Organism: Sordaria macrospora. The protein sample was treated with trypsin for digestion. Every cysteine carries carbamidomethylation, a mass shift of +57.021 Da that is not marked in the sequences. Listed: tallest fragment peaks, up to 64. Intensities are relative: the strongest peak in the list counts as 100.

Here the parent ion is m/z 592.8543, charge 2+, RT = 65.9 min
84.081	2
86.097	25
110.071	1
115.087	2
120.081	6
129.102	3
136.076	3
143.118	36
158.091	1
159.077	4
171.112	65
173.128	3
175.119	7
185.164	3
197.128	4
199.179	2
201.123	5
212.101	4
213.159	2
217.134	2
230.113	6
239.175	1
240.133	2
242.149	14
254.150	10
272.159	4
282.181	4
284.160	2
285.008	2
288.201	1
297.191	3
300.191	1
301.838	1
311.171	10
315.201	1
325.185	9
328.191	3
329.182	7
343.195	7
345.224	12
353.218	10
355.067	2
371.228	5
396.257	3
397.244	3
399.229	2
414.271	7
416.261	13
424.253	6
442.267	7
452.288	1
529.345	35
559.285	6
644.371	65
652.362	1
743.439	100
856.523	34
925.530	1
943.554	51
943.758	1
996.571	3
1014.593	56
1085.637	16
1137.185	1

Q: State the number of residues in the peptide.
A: Peptide length = 12 residues.

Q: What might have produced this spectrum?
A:
1) VAASLVDLAGLR (0.99)

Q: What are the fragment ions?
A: imm L/I (86.097) | a2 (143.118) | y1-NH3 (158.091) | AS internal (159.077) | b2 (171.112) | SL-CO internal (173.128) | y1 (175.119) | LV-CO internal (185.164) | SL internal (201.123) | AAS-H2O internal (212.101) | LV internal (213.159) | AAS internal (230.113) | b3 (242.149) | ASL-H2O internal (254.150) | ASL internal (272.159) | SLV-H2O internal (282.181) | y2 (288.201) | SLV internal (300.191) | b4-H2O (311.171) | b4 (329.182) | AASL internal (343.195) | y3 (345.224) | ASLV internal (371.228) | a5 (414.271) | y4 (416.261) | b5-H2O (424.253) | b5 (442.267) | y5 (529.345) | y6 (644.371) | y7 (743.439) | y8 (856.523) | y9 (943.554) | y10 (1014.593) | y11 (1085.637)

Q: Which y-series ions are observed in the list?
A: y1, y2, y3, y4, y5, y6, y7, y8, y9, y10 and y11.

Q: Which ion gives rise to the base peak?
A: What appears at m/z 743.439 is y7, namely the last 7 residues (VDLAGLR), charge 1+.

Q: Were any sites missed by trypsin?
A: Missed sites: 0.